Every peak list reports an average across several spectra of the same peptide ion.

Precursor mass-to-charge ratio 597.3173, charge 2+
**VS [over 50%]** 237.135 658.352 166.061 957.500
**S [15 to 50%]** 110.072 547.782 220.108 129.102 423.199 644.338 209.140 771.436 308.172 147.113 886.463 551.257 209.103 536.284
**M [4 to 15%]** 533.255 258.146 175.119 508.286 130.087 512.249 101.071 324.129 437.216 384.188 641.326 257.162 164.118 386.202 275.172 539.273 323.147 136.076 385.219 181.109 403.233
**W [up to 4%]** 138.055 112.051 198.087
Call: VHADIPSAQQK
Assignment confidence: near certain, 99%
PTMs: none
Formula: C51H84N16O17
Calculated monoisotopic mass: 1192.6200 Da
Matched intensity: 77%
Cleavages seen: 8 of 10
Protein match: Ribulokinase (araB, P08204)
Peak annotations:
ion	m/z
immonium Q	101.071
immonium H	110.072
y1-H2O	129.102
y1-NH3	130.087
y1	147.113
int. HA-CO	181.109
int. HA	209.103
a2	209.140
b2	237.135
y2-H2O	257.162
y2-NH3	258.146
y2	275.172
b3	308.172
int. HAD	324.129
int. PSAQ	384.188
y3-H2O	385.219
y3-NH3	386.202
y3	403.233
b4	423.199
int. HADI	437.216
a5	508.286
int. PSAQQ	512.249
b5	536.284
y10-NH3++	539.273
y10++	547.782
y6-NH3	641.326
y6	658.352
y7	771.436
y8	886.463
y9	957.500

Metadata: Species: Escherichia coli. Frag. method: HCD.